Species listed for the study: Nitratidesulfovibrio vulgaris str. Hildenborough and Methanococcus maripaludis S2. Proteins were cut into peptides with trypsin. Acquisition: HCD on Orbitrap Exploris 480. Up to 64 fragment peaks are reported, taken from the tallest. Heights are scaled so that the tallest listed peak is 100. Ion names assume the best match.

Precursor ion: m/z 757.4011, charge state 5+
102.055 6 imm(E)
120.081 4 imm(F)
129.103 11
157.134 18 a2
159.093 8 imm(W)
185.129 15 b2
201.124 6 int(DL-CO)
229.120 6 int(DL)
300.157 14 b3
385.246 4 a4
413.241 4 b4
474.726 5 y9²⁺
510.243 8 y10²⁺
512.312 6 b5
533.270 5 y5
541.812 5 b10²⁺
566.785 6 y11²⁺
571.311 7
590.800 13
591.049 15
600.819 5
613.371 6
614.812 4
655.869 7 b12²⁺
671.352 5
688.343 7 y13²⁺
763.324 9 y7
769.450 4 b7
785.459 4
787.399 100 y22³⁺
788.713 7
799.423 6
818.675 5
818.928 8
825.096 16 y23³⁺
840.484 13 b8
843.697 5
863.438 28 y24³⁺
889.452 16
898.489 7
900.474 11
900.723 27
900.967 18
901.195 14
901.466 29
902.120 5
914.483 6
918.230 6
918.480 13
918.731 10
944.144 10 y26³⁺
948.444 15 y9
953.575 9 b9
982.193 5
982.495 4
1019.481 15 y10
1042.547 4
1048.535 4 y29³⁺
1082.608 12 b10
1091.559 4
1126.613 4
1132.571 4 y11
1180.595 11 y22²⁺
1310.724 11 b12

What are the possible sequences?
LADLVKEALELDIPAELRAAFEGWLAGKDDAEASR
Confidence: high
Alternative assignments: none in contention

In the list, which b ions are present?
b2, b3, b4, b5, b7, b8, b9, b10 and b12.

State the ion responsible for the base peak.
It is y22³⁺ at m/z 787.399: the last 22 residues (PAELRAAFEGWLAGKDDAEASR), charge 3+.